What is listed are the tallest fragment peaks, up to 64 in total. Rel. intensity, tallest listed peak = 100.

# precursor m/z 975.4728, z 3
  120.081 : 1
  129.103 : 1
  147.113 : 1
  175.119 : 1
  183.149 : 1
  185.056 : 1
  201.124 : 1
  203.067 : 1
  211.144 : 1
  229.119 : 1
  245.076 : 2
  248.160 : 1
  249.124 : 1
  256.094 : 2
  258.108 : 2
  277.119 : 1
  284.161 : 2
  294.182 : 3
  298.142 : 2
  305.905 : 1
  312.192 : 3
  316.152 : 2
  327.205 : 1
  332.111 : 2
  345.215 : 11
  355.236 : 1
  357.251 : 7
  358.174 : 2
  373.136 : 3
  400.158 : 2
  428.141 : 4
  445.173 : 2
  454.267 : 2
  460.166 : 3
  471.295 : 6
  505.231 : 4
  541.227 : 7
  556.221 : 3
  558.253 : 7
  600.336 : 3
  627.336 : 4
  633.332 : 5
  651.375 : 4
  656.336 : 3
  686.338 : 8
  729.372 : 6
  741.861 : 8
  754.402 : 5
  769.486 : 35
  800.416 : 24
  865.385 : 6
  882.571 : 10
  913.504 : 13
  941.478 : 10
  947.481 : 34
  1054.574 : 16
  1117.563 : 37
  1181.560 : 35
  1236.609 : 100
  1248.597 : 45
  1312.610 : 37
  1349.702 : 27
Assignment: DSAGNIQC[Carbamidomethyl]RPIVSTIMSM[Oxidation]FAEENPLK 98%
Elemental formula: C123H202N34O42S3 | Monoisotopic mass: 2923.3878 Da | Matched intensity: 48% | Bond coverage: 13 of 25 | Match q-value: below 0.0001 | Protein match: protein-synthesizing GTPase (BN1205_061320, B9PW44) | Species: Toxoplasma gondii | Order taken from the database: D1-S2, A3-N5, Q7-V12, S13-I15, S17-M18, P24-L25
Labelled peaks:
- imm(F), 120.081
- y1-H2O+, 129.103
- y1+, 147.113
- b2-H2O+, 185.056
- b2+, 203.067
- b3-H2O+, 256.094
- y3+, 357.251
- int. EEN, 373.136
- b5-NH3+, 428.141
- b5+, 445.173
- y4-NH3+, 454.267
- y4+, 471.295
- b6-NH3+, 541.227
- b6+, 558.253
- y5+, 600.336
- b12++, 656.336
- y6+, 729.372
- b14-NH3++, 741.861
- y7+, 800.416
- y8+, 947.481
- y10-CH4SO+, 1117.563
- y10+, 1181.560
- y11-CH4SO+, 1248.597
- y11+, 1312.610
Another precursor seems to contribute: LSDEQLSTLIGIQHTYQIIPLTLPTK, charge 3, m/z 974.88; its peaks: b2+ 201.124, y2+ 248.160, b3+ 316.152, y3+ 345.215, b6+ 686.338, y7+ 769.486, y8+ 882.571

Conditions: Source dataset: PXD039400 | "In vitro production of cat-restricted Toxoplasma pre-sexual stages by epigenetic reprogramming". The study's record names Homo sapiens and Toxoplasma gondii RH. Recorded for this sample: strain: RH AP2XII-1 mAID / AP2XI-2 mAID; material: infected human foreskin fibroblast cells; genotype: AP2XII-1 and AP2XI-2 conditional double knockdown (auxin-inducible degron); treatment: indole-3-acetic acid (AP2 depletion); time: 48 h; medium: DMEM with 10% fetal bovine serum. Protein cleavage by trypsin. Instrument = Q Exactive HF.